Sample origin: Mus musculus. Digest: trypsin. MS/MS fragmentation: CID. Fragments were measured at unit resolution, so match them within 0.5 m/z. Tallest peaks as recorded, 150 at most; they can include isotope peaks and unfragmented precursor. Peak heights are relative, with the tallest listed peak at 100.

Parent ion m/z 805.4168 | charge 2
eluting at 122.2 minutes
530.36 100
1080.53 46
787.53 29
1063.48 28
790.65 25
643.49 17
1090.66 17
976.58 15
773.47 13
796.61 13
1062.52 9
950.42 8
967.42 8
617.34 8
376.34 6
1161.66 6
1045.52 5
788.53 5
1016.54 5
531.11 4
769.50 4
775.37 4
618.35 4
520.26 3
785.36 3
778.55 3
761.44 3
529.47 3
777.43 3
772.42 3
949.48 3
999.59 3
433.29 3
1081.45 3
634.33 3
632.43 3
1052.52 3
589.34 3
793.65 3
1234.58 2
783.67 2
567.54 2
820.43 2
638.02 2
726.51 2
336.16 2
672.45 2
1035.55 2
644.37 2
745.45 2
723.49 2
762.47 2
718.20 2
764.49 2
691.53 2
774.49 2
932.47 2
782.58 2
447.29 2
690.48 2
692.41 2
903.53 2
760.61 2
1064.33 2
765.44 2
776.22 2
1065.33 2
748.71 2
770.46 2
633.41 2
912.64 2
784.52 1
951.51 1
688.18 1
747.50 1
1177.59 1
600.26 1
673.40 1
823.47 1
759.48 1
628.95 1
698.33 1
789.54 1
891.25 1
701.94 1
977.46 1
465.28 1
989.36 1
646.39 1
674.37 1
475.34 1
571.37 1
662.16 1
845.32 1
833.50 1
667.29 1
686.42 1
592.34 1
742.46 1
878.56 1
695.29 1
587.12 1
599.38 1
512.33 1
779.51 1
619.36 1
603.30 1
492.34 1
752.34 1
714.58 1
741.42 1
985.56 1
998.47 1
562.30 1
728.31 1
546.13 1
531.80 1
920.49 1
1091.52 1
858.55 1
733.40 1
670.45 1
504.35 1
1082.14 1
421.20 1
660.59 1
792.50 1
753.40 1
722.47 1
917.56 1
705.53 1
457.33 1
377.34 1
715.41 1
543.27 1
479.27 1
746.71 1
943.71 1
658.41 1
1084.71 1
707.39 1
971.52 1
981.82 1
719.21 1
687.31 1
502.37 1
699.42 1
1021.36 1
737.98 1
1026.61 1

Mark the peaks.
336.16 -> b(3), 376.34 -> y(1), 377.34 -> y(1) 13C, 433.29 -> y(2), 520.26 -> b(5), 530.36 -> y(3), 617.34 -> b(6)-NH3, 618.35 -> b(6)-NH3 13C, 634.33 -> b(6), 638.02 -> y(9)++, 643.49 -> y(4), 644.37 -> y(4) 13C, 772.42 -> y(5)-H2O, 773.47 -> y(5)-NH3, 774.49 -> y(5)-NH3 13C, 790.65 -> y(5), 796.61 -> p-H2O++, 820.43 -> b(7), 949.48 -> b(8)-H2O, 950.42 -> b(8)-NH3, 951.51 -> b(8)-NH3 13C, 967.42 -> b(8), 976.58 -> y(6), 977.46 -> y(6) 13C, 1052.52 -> a(9), 1062.52 -> b(9)-H2O, 1063.48 -> b(9)-NH3, 1064.33 -> b(9)-NH3 13C, 1080.53 -> b(9), 1081.45 -> b(9) 13C, 1090.66 -> y(7), 1091.52 -> y(7) 13C, 1161.66 -> y(8), 1234.58 -> b(11)

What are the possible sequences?
YGDLANWM(ox)IPGK(tmt)
Estimated confidence: 99%

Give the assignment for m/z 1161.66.
Peak at m/z 1161.66, assigned y(8): the last 8 residues (ANWMIPGK), charge 1+.

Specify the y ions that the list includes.
y1, y2, y3, y4, y5, y6, y7, y8 and y9.